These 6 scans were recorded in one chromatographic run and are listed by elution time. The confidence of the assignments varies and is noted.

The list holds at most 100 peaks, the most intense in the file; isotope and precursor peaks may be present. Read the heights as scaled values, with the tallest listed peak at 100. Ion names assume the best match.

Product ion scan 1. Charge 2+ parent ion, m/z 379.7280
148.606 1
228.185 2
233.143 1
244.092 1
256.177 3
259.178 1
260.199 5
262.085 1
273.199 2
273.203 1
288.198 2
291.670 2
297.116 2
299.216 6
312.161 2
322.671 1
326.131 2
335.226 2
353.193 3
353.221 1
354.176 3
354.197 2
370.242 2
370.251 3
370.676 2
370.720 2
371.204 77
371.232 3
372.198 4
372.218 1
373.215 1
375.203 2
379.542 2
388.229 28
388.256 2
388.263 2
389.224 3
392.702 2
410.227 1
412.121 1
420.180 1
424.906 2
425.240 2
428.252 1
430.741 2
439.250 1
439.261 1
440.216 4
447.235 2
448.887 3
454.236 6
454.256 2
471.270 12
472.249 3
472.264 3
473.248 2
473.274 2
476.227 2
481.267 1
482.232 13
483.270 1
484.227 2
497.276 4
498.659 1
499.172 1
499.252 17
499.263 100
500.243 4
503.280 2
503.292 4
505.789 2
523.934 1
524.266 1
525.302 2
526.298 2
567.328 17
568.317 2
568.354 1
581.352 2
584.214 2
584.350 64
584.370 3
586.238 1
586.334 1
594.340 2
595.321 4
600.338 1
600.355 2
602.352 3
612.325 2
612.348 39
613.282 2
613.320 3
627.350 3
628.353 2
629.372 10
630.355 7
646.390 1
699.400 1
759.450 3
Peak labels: nothing assigned
Peptide candidates: none found

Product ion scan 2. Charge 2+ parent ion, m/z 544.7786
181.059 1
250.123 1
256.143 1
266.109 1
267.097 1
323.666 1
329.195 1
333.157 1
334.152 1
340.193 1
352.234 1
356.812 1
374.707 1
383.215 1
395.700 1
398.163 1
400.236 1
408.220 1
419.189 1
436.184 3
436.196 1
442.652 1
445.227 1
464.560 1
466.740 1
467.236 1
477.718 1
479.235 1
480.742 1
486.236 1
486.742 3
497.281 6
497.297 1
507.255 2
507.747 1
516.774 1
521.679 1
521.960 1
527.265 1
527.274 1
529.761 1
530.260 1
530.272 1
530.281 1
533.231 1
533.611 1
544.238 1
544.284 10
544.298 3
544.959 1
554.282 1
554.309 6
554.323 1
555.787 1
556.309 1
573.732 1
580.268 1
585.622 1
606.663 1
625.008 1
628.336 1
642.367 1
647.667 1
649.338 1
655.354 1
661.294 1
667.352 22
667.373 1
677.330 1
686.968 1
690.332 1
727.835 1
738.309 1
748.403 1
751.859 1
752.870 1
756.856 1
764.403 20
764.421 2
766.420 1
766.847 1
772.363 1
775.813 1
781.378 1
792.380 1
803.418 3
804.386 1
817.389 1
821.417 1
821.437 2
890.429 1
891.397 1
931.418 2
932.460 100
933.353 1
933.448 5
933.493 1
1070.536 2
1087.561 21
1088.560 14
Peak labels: nothing assigned
Peptide candidates: no confident match

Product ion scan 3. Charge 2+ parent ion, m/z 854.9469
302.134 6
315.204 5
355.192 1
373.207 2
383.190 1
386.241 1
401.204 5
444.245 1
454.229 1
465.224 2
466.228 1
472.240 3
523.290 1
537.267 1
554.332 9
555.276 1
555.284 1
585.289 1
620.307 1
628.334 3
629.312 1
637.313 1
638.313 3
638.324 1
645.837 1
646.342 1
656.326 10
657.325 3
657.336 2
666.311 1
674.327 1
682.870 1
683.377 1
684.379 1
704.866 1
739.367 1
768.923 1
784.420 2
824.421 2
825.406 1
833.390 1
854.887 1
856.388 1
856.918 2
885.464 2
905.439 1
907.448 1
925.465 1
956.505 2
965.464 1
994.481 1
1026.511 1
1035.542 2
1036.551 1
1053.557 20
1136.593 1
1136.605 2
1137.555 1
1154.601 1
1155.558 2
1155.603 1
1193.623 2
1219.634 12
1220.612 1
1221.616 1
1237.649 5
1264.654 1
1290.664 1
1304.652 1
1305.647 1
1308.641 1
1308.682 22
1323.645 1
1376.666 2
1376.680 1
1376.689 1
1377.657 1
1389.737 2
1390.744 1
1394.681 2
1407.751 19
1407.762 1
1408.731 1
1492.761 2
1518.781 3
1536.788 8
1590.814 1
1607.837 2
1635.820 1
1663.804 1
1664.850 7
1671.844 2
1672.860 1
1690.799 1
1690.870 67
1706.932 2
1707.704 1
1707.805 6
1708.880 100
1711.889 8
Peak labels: nothing assigned
Peptide candidates: unknown

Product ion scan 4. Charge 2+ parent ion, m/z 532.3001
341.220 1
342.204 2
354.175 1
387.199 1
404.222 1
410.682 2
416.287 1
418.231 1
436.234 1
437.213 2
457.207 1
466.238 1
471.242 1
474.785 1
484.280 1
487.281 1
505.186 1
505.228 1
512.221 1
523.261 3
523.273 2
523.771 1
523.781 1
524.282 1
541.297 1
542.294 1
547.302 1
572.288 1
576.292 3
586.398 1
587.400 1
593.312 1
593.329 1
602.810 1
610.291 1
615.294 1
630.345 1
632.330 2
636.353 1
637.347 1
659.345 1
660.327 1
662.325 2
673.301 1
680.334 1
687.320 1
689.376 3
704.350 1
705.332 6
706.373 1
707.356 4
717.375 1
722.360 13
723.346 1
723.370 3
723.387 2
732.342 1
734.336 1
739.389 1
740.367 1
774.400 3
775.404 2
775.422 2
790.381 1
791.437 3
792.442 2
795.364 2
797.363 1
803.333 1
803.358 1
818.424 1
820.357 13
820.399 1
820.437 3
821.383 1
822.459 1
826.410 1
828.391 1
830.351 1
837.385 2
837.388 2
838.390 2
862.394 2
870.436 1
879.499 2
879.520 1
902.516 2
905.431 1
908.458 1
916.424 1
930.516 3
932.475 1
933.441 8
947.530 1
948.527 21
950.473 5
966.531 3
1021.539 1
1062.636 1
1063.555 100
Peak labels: nothing assigned
Peptide candidates: no peptide assigned

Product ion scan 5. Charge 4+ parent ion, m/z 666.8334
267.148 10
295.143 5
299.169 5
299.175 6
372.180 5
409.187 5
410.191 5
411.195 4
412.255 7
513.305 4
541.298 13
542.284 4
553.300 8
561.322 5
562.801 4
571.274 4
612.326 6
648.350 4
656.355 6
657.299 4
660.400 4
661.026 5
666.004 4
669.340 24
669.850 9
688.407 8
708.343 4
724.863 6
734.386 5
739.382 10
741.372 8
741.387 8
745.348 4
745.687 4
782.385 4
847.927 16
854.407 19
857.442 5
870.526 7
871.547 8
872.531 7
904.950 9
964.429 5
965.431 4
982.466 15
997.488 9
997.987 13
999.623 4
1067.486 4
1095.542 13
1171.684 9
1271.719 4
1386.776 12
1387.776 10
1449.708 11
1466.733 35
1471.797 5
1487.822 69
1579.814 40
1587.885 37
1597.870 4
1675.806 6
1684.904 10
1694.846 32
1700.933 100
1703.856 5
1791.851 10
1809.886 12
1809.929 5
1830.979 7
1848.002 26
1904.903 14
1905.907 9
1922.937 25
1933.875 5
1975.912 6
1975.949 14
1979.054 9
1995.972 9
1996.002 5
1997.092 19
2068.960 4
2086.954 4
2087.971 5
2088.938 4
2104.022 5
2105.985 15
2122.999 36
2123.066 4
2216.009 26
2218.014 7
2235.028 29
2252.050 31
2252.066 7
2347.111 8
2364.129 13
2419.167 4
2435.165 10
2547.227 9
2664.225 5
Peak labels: nothing assigned
Peptide candidates: none found
A peptide near this m/z would explain some peaks: VQALEEANNDLENKIQDWYDKK (4+), giving b3 at 299.17; b4 at 412.26; b5 at 541.30; y4 at 553.30; y5 at 739.38; b7 at 741.37; y6 at 854.41; y7 at 982.47; y8 at 1095.54; y11 at 1466.73; y12 at 1579.81; y13 at 1694.85; b16 at 1809.89; y17 at 2123.00; y18 at 2252.05

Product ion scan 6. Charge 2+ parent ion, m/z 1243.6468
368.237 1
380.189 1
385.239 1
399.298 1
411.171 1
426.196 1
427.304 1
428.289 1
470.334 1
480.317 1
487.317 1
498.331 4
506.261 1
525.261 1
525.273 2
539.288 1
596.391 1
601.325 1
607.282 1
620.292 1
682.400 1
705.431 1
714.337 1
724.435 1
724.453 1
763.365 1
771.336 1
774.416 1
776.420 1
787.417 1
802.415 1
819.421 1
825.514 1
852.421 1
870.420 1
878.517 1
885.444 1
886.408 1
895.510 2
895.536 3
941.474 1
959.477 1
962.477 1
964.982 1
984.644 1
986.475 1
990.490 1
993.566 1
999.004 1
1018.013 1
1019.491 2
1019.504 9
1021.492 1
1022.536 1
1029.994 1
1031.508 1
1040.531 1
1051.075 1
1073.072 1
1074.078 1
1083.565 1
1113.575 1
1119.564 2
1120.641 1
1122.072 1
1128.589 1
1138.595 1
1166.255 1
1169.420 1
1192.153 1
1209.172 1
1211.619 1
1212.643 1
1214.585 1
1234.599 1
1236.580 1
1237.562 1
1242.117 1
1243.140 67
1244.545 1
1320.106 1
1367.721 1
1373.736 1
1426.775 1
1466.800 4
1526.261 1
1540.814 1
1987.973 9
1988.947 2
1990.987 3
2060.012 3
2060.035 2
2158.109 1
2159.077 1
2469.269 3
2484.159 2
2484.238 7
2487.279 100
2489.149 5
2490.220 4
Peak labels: nothing assigned
Peptide candidates: no confident match
A peptide near this m/z would explain some peaks: TLIVAPQTAGC[Carbamidomethyl]VGVVPM[Oxidation]QC[Carbamidomethyl]LQVK (2+), giving b5 at 498.33; y8 at 1019.50; y12 at 1373.74; b15 at 1466.80; y18 at 1987.97

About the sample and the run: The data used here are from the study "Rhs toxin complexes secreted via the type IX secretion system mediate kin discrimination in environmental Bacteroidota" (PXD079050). The sample originates from Chryseobacterium nematophagum. Sample conditions: material: culture supernatant (secreted proteins); time: overnight culture; extract: TCA precipitation. Proteins were proteolysed with trypsin. Instrument: timsTOF HT.